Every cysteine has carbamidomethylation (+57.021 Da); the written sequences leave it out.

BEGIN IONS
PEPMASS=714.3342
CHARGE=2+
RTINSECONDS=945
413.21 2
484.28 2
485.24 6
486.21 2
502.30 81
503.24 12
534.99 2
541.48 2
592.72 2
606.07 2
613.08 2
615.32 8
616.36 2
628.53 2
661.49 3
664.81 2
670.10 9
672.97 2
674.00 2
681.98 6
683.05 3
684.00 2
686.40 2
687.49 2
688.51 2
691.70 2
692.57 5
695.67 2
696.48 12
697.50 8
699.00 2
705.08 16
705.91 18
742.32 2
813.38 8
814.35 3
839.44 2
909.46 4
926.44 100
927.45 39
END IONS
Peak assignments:
m/z 502.30: y5
m/z 615.32: y6
m/z 742.32: b6
m/z 813.38: b7
m/z 926.44: b8
m/z 670.10: b12^2
m/z 484.28: y5-H2O
m/z 485.24: y5-NH3
m/z 909.46: b8-NH3
m/z 705.08: precursor-H2O^2
m/z 503.24: y5 isotope
m/z 616.36: y6 isotope
m/z 814.35: b7 isotope
m/z 927.45: b8 isotope
Ranking:
#1 NQDRNNALPSNNA - high
Molecular formula: C55H90N22O23
Measured neutral mass: 1426.654 Da
Cleavage: one end was not made by the enzyme

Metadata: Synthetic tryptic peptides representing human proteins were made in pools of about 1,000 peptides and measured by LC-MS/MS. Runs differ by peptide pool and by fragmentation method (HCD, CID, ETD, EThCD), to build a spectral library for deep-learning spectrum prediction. Conditions of this sample: run type: standard; material: synthetic tryptic peptide pool. Spectra were recorded on Orbitrap Fusion ETD using CID fragmentation. Fragment masses are of low resolution, good to about 0.5 m/z. These are synthetic peptides, not a digest.